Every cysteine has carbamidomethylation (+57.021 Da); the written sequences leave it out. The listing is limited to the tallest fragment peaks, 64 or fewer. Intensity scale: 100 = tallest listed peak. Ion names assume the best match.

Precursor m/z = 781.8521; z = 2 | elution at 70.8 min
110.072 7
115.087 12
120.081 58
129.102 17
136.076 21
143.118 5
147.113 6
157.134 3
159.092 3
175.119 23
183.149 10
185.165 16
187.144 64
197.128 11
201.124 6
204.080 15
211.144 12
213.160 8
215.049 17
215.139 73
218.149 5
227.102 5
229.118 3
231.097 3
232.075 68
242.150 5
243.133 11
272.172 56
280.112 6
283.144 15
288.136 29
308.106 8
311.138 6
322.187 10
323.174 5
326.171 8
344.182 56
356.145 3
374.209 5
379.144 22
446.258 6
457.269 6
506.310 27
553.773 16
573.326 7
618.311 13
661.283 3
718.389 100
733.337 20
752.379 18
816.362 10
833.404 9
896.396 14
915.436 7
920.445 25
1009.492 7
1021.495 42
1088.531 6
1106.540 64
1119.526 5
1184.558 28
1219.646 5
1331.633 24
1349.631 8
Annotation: y_1 +R = 175.119, y_2 +F = 322.187, y_4 +AL = 506.310, y_6 +PD = 718.389, y_8 +SD = 920.445, y_9 +T = 1021.495, y_10 +Y = 1184.558, y_11 +F = 1331.633, b_2 +AC = 232.075, b_3 +F = 379.144, a_2 = 204.080, imm(F) = 120.081, imm(Y) = 136.076
Proposed sequence: ACFYTSDPDALFR (firm)
Formula: C70H99N17O22S; Calculated mass: 1561.6871 Da; Precursor mass error: +1.6 ppm; Explained intensity: 39%; Backbone bonds with an ion: 8 of 12; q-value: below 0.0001; Protein match: Uncharacterized protein (MXAN_6333, Q1CYR5); Position in protein: 252-264; Species: Myxococcus xanthus; Order taken from the database: A1-C2, S6-D7, P8-D9, A10-L11
Likely co-fragmented peptide: TLELPLYDGDVEAK, charge 2, m/z 781.90; its peaks: y_1 = 147.113, b_2 = 215.139, y_2 = 218.149, b_3 = 344.182, y_4 = 446.258, b_4 = 457.269, y_6 = 618.311, y_7 = 733.337, y_8 = 896.396, y_10 = 1106.540

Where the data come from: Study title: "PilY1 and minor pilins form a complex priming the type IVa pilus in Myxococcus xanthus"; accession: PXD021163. The sample comes from Myxococcus xanthus DK 1622. Conditions of this sample: strain: DK1622 derivative. The protease here was trypsin. MS instrument: Q Exactive.